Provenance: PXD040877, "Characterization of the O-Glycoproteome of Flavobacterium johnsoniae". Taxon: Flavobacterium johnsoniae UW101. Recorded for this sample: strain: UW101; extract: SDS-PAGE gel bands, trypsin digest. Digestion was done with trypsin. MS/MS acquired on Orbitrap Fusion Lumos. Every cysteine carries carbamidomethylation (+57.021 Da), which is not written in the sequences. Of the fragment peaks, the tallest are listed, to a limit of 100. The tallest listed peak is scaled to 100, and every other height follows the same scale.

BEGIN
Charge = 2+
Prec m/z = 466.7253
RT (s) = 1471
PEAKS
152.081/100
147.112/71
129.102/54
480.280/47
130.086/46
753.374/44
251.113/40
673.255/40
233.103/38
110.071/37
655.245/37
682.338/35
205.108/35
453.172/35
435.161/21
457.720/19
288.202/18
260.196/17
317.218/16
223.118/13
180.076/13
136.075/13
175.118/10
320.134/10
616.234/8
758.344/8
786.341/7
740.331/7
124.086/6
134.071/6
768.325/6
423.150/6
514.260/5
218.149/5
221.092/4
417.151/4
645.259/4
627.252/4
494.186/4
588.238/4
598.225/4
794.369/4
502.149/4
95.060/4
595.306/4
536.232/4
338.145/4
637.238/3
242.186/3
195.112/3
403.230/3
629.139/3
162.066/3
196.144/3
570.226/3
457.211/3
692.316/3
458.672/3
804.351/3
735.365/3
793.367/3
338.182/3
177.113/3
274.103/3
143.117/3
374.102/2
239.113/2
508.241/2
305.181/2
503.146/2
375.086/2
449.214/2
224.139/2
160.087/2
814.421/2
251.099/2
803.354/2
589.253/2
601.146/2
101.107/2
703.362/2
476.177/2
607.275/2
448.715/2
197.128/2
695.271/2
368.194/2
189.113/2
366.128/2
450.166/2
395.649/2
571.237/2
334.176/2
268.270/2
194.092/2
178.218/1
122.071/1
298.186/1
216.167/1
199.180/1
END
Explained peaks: 147.112 [y(1)+]; 260.196 [y(2)+]; 317.218 [y(3)+]; 480.280 [y(4)+]; 595.306 [y(5)+]; 682.338 [y(6)+]; 753.374 [y(7)+]; 180.076 [b(1)+]; 251.113 [b(2)+]; 338.145 [b(3)+]; 453.172 [b(4)+]; 616.234 [b(5)+]; 673.255 [b(6)+]; 786.341 [b(7)+]; 129.102 [y(1)-H2O+]; 130.086 [y(1)-NH3+]; 242.186 [y(2)-H2O+]; 735.365 [y(7)-H2O+]; 233.103 [b(2)-H2O+]; 320.134 [b(3)-H2O+]; 435.161 [b(4)-H2O+]; 598.225 [b(5)-H2O+]; 655.245 [b(6)-H2O+]; 768.325 [b(7)-H2O+]; 152.081 [a(1)+]; 223.118 [a(2)+]; 588.238 [a(5)+]; 645.259 [a(6)+]; 758.344 [a(7)+]; 457.720 [precursor-H2O++]; 221.092 [YG internal]; 274.103 [ASD internal]; 334.176 [YGL internal]; 366.128 [SDY internal]; 423.150 [SDYG internal]; 101.107 [imm K]; 110.071 [imm H]; 136.075 [imm Y]
Proposed sequence: (+42.01)-HASDYGLK
Confidence: 90%
Modifications: acetylation on the N-terminus
Formula: C41H61N11O14
Share of listed intensity explained: 78%
Bond coverage: 7 of 7
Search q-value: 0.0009
Observed mass: 931.436 Da